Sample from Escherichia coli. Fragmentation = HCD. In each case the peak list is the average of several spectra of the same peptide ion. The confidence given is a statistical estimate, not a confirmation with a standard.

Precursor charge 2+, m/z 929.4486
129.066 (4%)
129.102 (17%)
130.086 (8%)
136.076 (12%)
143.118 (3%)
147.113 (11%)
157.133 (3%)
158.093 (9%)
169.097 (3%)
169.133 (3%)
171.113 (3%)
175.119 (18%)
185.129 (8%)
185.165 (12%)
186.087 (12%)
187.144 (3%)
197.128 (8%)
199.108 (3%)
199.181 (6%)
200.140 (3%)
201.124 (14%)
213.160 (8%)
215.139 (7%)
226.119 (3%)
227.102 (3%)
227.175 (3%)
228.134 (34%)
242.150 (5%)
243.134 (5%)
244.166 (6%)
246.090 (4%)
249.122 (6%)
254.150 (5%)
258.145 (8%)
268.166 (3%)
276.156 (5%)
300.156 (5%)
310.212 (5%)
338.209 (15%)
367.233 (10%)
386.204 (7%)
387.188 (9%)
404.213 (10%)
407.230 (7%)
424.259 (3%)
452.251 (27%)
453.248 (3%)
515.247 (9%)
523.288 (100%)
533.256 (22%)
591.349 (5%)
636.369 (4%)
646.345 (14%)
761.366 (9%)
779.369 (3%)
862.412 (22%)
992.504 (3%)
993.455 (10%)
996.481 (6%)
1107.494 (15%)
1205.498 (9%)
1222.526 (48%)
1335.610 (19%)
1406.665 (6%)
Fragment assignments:
m/z 129.102: y1-H2O
m/z 130.086: y1-NH3
m/z 147.113: y1
m/z 157.133: AI-CO internal
m/z 158.093: NA-CO internal
m/z 185.129: AI internal
m/z 186.087: NA internal
m/z 197.128: a2
m/z 199.181: II-CO internal
m/z 200.140: IN-CO internal
m/z 215.139: IE-CO internal
m/z 227.175: II internal
m/z 228.134: IN internal
m/z 243.134: IE internal
m/z 246.090: NM internal
m/z 258.145: y2-H2O
m/z 276.156: y2
m/z 300.156: AID internal
m/z 310.212: a3
m/z 338.209: b3
m/z 386.204: y3-H2O
m/z 387.188: y3-NH3
m/z 404.213: y3
m/z 424.259: a4
m/z 452.251: b4
m/z 453.248: b4 13C
m/z 515.247: y4-H2O
m/z 523.288: b5
m/z 533.256: y4
m/z 636.369: b6
m/z 646.345: y5
m/z 761.366: y6
m/z 862.412: y7
m/z 993.455: y8
m/z 996.481: b9
m/z 1107.494: y9
m/z 1205.498: y10-NH3
m/z 1222.526: y10
m/z 1335.610: y11
Suggested sequence: Q[Gln->pyro-Glu]IINAIDNMTDIEQEK - 0.99
Modifications: cyclisation to pyroglutamate on Q1
Formula: C78H128N20O30S
Cleavages seen: 13 of 15
Protein match: Uncharacterized protein YfeD (yfeD, P27238)
Residues: 92-107
Taxon: Escherichia coli
Order not shown by the fragments: Q1-I3